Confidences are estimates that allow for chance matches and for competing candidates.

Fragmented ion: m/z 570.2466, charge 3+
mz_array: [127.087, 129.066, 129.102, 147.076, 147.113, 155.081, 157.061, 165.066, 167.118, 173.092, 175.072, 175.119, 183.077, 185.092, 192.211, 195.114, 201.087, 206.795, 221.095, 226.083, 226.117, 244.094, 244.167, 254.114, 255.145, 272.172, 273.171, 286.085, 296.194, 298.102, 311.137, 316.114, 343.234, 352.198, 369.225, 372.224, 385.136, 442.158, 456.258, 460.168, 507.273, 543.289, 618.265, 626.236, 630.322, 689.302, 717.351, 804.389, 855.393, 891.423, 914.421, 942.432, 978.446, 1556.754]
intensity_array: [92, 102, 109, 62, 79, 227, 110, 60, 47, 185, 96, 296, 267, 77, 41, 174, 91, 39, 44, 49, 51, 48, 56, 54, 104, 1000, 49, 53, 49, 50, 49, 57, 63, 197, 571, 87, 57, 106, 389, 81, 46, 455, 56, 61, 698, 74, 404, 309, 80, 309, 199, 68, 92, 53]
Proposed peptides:
1. (ac)-ASDSGPSSSSSSSSSPPR (0.90)
Modifications: acetylation on the N-terminus
Molecular formula: C65H105N21O33
Calculated monoisotopic mass: 1707.7184 Da
Mass error: -0.2 ppm
Matched intensity: 80%
Backbone bonds with an ion: 13 of 17
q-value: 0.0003
Source protein: Drebrin (Dbn1, Q9QXS6)
Position in protein: 330-347
Organism: Mus musculus
Residues whose order the peaks leave open: A1-S2, S4-G5, P6-S8
Assigned peaks: y1 (175.119); y2 (272.172); y3 (369.225); y4 (456.258); y5 (543.289); y6 (630.322); y7 (717.351); y8 (804.389); y9 (891.423); y10 (978.446); b2 (201.087); b3 (316.114); b5 (460.168); y2-17 (255.145); y3-17 (352.198); b2-18 (183.077); b3-18 (298.102); b4-18 (385.136); b5-18 (442.158); b7-18 (626.236); a2 (173.092); int(GP-28) (127.087); int(SS-28) (147.076); int(GP) (155.081); int(SS-18) (157.061); int(PP-28) (167.118); int(SS) (175.072); int(PS) (185.092); int(PP) (195.114)

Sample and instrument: The specimen is from Mus musculus. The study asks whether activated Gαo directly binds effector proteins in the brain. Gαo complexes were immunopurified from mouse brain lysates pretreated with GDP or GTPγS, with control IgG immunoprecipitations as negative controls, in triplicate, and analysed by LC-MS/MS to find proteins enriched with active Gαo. Conditions of this sample: material: whole brain lysate immunoprecipitate; treatment: anti-Gαo IP, GDP; dose: 100 µM nucleotide; extract: gel plug in-gel tryptic digest. Protease used: trypsin. Data were collected with HCD fragmentation on Q Exactive Plus.